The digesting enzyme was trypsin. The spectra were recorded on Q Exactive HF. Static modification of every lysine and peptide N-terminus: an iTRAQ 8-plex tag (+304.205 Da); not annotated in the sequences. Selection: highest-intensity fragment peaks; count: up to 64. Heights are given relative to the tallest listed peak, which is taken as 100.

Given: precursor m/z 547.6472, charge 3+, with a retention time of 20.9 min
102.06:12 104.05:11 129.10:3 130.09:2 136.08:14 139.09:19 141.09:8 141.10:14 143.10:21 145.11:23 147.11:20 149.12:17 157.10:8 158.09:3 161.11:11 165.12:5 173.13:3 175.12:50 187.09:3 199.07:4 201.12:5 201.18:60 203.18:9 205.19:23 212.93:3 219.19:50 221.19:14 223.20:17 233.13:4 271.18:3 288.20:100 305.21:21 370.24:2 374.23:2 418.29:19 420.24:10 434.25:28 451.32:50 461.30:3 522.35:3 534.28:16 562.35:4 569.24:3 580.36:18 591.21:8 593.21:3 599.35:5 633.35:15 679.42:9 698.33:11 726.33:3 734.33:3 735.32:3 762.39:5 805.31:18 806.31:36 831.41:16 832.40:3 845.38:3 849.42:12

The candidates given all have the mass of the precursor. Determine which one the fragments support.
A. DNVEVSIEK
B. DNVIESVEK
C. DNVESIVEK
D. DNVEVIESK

Option C. The number of matched b and y ions is 6 for A, 6 for B, 8 for C and 5 for D.

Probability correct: 99%
Annotation: 451.32: y1, 580.36: y2, 679.42: y3, 420.24: b1, 534.28: b2, 633.35: b3, 762.39: b4, 849.42: b5, 562.35: y2-H2O, 831.41: b5-H2O, 832.40: b5-NH3, 102.06: imm E, 305.21: whole tag